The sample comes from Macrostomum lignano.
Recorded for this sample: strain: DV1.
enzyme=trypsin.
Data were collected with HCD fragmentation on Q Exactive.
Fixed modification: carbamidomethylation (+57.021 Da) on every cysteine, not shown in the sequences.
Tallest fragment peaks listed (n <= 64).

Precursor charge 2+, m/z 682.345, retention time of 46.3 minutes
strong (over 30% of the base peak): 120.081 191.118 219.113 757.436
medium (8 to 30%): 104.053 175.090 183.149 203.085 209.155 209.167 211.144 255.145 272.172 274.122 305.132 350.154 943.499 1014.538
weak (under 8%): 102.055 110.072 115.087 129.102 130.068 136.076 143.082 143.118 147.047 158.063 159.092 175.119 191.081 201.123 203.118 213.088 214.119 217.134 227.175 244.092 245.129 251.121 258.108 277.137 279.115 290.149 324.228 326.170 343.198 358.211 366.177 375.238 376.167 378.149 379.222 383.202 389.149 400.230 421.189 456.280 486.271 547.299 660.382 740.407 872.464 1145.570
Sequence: AFMAADPLFQPR
Probability correct: 99%
PTMs: none; Monoisotopic mass: 1362.6754 Da; Bond coverage: 10 of 11; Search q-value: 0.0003; Measured neutral mass: 1362.675 Da
Peak identities:
y1+ 175.12
y2+ 272.17
y3+ 400.23
y4+ 547.30
y5+ 660.38
y6+ 757.44
y6++ 379.22
y7+ 872.46
y8+ 943.50
y9+ 1014.54
y10+ 1145.57
b2+ 219.11
b3+ 350.15
b4+ 421.19
y2-NH3+ 255.15
y3-NH3+ 383.20
y6-NH3+ 740.41
a2+ 191.12
int(AA-CO) 115.09
int(AA) 143.08
int(MA-CO) 175.09
int(PL-CO) 183.15
int(MA) 203.09
int(PL) 211.14
int(DP) 213.09
int(FM-CO) 251.12
int(AAD) 258.11
int(MAA) 274.12
int(FM) 279.12
int(DPL) 326.17
int(PLF) 358.21
int(MAAD) 389.15
int(PLFQ) 486.27
imm(M) 104.05
imm(F) 120.08